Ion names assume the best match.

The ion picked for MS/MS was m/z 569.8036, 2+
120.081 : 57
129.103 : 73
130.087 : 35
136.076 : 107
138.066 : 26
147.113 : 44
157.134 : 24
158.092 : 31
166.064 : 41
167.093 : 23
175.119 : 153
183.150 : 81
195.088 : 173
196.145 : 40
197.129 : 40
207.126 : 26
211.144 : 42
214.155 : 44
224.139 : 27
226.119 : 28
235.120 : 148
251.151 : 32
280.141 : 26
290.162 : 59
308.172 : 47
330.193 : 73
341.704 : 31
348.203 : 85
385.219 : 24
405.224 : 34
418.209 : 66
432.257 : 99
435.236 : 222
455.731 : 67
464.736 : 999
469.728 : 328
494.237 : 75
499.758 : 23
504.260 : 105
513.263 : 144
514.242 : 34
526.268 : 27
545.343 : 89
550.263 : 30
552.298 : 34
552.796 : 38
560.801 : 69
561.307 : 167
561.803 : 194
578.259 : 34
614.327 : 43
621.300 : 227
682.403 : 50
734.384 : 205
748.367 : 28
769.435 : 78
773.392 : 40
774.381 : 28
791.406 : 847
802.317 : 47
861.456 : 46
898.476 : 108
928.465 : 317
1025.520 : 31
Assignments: 175.119 = y1+ +R | 435.236 = y3+ +PY | 621.300 = y5+ +GE | 734.384 = y6+ +L | 791.406 = y7+ +G | 928.465 = y8+ +H | 464.736 = y8++ | 1025.520 = y9+ +P | 513.263 = y9++ | 211.144 = b2+ +LP | 348.203 = b3+ +H | 405.224 = b4+ +G | 158.092 = y1-NH3+ | 418.209 = y3-NH3+ | 773.392 = y7-H2O+ | 774.381 = y7-NH3+ | 455.731 = y8-H2O++ | 504.260 = y9-H2O++ | 330.193 = b3-H2O+ | 183.150 = a2+ | 560.801 = p-H2O++ | 167.093 = internal HG-CO | 195.088 = internal HG | 207.126 = internal PH-CO | 235.120 = internal PH | 308.172 = internal HGL | 136.076 = imm Y
Proposed sequence: LPHGLGEPYR - 0.99
Modifications: none; Precursor error: -0.4 ppm; Explained intensity: 66%; Source protein: TSC22 domain family protein 4 (TSC22D4, Q9Y3Q8); Residues the ladder does not order: G6-E7, P8-Y9

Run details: Taxon: Homo sapiens. Protease for the digest: trypsin. Frag. method: HCD.